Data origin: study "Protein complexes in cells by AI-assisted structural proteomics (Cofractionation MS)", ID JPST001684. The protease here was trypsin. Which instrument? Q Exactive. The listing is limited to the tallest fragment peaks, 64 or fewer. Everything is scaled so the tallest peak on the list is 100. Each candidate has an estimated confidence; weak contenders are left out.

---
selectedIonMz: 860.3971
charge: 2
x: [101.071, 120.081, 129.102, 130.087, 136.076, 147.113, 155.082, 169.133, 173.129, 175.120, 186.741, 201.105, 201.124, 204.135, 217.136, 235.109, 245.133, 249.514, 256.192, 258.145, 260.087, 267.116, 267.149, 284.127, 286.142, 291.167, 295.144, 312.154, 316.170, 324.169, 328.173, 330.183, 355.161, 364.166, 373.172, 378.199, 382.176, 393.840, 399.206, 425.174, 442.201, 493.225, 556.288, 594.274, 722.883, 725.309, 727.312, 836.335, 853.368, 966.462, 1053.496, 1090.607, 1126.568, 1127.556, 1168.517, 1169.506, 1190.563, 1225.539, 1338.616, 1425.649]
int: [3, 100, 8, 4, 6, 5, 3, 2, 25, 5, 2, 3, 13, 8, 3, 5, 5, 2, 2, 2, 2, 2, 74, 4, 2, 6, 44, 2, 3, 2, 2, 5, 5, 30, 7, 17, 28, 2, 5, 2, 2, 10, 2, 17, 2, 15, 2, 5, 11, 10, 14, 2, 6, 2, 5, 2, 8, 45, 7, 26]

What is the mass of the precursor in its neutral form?
1718.780 Da, obtained as 2 × (m/z − 1.00728).

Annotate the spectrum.
y1 (147.113) | y2 (204.135) | y3 (291.167) | y4 (378.199) | y5 (493.225) | y6 (594.274) | y7 (725.309) | y8 (853.368) | y9 (966.462) | y10 (1053.496) | y11 (1168.517) | y12 (1225.539) | y13 (1338.616) | y14 (1425.649) | b2 (295.144) | b3 (382.176) | y1-H2O (129.102) | y1-NH3 (130.087) | b3-H2O (364.166) | a2 (267.149) | internal-SL-CO (173.129) | internal-SL (201.124) | internal-FS (235.109) | internal-SLG (258.145) | internal-GDS (260.087) | internal-LGD (286.142) | internal-SLGD (373.172) | immonium Q (101.071) | immonium F (120.081)

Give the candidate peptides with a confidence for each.
FFSLGDSLQMTDSSGK - 99%

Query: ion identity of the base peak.
The m/z 120.081 peak is immonium F, meaning the immonium ion of phenylalanine.

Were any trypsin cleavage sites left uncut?
No missed cleavages.

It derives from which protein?
Uncharacterized protein YxjI (yxjI, P94352), residues 34 to 49.

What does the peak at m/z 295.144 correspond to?
m/z 295.144 is b2: the first 2 residues (FF), charge 1+.